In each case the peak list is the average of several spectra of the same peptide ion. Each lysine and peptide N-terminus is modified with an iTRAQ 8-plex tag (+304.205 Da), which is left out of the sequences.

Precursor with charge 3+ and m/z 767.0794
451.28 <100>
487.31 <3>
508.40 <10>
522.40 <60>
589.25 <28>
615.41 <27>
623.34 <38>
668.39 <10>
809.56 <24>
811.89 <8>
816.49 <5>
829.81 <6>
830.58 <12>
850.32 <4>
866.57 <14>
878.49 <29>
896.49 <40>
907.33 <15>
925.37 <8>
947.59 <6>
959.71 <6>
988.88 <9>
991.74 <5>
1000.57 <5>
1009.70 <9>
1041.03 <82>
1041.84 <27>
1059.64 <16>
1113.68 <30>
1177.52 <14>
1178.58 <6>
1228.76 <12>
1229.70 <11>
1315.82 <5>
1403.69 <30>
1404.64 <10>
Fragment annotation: 451.28 [y1]; 522.40 [y2]; 623.34 [y3]; 809.56 [y5]; 896.49 [y6]; 1009.70 [y7]; 907.33 [b6]; 1177.52 [b9]; 589.25 [b9(2+)]; 1403.69 [b11]; 925.37 [b16(2+)]; 878.49 [y6-H2O]; 487.31 [b2-H2O]; 829.81 [b14-H2O(2+)]; 1178.58 [b9 13C]; 1404.64 [b11 13C]
ID: AEGESEAAQLISDATAK
Confidence: secure
PTMs: only the fixed ones
Matched intensity: 58%
Bond coverage: 8 of 16
Residues the ladder does not order: A1-E6, A7-Q9, D13-A14

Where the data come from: Species sampled: Arabidopsis thaliana. Fragmentation was done with CID. Fragment masses are of low resolution, good to about 0.5 m/z.